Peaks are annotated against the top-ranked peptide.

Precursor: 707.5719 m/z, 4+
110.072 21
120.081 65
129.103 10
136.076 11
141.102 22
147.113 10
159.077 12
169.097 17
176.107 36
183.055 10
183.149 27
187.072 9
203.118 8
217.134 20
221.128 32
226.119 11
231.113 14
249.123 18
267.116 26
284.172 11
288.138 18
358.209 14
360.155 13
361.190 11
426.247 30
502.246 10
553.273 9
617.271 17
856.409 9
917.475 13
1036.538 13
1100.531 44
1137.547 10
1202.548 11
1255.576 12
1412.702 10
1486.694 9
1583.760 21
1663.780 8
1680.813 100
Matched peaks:
110.07  immonium H
120.08  immonium F
129.10  y1-H2O
136.08  immonium Y
147.11  y1
221.13  a2
226.12  int PAG
231.11  b2-H2O
249.12  b2
284.17  y2
288.14  b3-H2O
502.25  y4
553.27  y5-CH4SO
617.27  y5
Top candidate: FTGEPAGYAFVHFQTDEEAIDAM(ox)HK
Est. probability: 60%
Lower-ranked matches: none of these (40%)
Measured neutral mass: 2826.258 Da

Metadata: The study covers Spodoptera frugiperda and Trichoplusia ni. Sample details: strain: Sf21; material: cells; extract: tryptic peptides, high pH reversed-phase prefractionated; method: MaxQuant Andromeda peak list, HCD FTMS. Digestion protease: trypsin. Where isotope peaks gave a fragment's charge, it was converted to its singly charged m/z.